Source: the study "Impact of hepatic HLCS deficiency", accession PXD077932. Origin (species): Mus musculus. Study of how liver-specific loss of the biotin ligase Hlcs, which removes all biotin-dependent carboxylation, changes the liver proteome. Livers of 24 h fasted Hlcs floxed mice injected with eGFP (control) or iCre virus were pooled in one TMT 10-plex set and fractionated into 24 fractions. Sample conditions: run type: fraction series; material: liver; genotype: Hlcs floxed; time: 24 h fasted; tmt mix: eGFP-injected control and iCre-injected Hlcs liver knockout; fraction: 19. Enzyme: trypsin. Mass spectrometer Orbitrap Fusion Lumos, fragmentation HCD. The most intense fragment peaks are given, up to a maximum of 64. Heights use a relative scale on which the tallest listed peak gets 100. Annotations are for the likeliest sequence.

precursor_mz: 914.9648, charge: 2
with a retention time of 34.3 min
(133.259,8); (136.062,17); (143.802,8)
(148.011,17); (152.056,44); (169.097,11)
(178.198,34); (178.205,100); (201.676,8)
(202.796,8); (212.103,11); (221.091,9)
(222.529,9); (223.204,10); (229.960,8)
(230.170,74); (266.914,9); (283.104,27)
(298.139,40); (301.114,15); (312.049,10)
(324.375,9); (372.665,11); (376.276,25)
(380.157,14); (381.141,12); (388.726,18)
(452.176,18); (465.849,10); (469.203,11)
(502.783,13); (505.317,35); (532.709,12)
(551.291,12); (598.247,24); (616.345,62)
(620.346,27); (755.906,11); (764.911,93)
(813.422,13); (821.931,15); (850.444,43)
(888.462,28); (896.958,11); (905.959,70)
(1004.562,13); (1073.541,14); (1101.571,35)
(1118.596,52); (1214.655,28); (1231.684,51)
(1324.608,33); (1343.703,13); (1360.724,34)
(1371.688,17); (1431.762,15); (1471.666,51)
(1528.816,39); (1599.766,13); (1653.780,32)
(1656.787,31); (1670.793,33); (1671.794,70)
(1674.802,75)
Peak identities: 376.276 is y1 | 505.317 is y2 | 620.346 is y3 | 1004.562 is y6 | 1118.596 is y7 | 1231.684 is y8 | 616.345 is y8²⁺ | 1360.724 is y9 | 1431.762 is y10 | 1528.816 is y11 | 764.911 is y11²⁺ | 821.931 is y12²⁺ | 850.444 is y13²⁺ | 301.114 is b3 | 469.203 is b5 | 598.247 is b6 | 1324.608 is b12 | 888.462 is y5-NH3 | 1101.571 is y7-NH3 | 551.291 is y7-NH3²⁺ | 1214.655 is y8-NH3 | 1343.703 is y9-NH3 | 755.906 is y11-H2O²⁺ | 813.422 is y12-NH3²⁺ | 283.104 is b3-H2O | 380.157 is b4-H2O | 381.141 is b4-NH3 | 452.176 is b5-NH3 | 905.959 is precursor-H2O²⁺ | 169.097 is int. PA | 212.103 is int. NP | 298.139 is int. PAE | 230.170 is tag ion
Best match: EGNPAEINVERDEK[TMT6plex]
Probability correct: 99%
Alternative assignments: none found
Elemental formula: C73[13C]4H126N21[15N]O29
Theoretical neutral mass: 1827.9166 Da
Matched intensity: 58%
Bonds covered: 11 of 13
From protein: Serrate RNA effector molecule homolog (Srrt, Q99MR6)
Position in protein: 590-603
Observed mass: 1827.915 Da